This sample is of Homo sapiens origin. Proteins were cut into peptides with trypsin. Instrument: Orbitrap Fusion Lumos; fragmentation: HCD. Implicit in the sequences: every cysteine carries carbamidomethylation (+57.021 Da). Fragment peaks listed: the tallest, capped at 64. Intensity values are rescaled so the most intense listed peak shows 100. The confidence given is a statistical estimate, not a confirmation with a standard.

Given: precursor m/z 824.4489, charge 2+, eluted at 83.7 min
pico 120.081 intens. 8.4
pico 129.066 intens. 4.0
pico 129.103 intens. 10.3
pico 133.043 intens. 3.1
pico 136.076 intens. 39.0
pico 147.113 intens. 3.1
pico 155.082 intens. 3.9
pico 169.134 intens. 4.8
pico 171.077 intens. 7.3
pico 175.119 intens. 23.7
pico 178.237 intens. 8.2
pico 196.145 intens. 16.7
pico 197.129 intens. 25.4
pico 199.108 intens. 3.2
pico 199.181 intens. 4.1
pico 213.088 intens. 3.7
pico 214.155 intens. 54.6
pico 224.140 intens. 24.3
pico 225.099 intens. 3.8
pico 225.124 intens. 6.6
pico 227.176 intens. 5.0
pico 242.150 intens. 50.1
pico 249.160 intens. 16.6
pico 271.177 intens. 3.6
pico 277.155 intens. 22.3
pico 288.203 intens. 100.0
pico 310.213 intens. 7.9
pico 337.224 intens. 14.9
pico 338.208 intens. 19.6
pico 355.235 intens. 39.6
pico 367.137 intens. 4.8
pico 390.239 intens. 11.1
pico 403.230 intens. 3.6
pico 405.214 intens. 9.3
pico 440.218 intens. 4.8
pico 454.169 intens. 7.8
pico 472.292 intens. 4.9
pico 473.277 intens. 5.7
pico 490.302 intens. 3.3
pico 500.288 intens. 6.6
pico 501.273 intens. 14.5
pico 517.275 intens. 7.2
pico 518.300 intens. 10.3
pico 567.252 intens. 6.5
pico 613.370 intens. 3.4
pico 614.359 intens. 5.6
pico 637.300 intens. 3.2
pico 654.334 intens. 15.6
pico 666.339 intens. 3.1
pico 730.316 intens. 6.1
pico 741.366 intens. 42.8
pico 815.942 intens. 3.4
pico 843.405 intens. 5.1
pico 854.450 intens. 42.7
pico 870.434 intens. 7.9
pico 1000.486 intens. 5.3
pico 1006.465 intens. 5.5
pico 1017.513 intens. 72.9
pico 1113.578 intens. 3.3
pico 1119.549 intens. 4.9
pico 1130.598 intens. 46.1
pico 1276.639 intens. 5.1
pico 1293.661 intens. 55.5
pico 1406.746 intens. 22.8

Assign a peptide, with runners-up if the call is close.
#1 QLIYLYLSHNDIR [confident, 99%]

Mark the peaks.
136.076 immonium Y; 175.119 y1; 199.181 internal-LI-CO; 214.155 a2; 224.140 b2-H2O; 225.099 internal-SH; 225.124 b2-NH3; 227.176 internal-LI; 242.150 b2; 249.160 internal-IY-CO; 271.177 y2-NH3; 277.155 internal-IY; 288.203 y2; 337.224 b3-H2O; 338.208 b3-NH3; 355.235 b3; 367.137 internal-HND; 390.239 internal-LIY; 403.230 y3; 440.218 internal-YLY; 454.169 internal-SHND; 490.302 a4; 500.288 b4-H2O; 501.273 b4-NH3; 517.275 y4; 518.300 b4; 613.370 b5-H2O; 614.359 b5-NH3; 654.334 y5; 741.366 y6; 815.942 precursor-NH3^2+; 854.450 y7; 1000.486 y8-NH3; 1017.513 y8; 1113.578 y9-NH3; 1130.598 y9; 1276.639 y10-NH3; 1293.661 y10; 1406.746 y11

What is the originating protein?
Chondroadherin (CHAD, O15335), residues 100 to 112.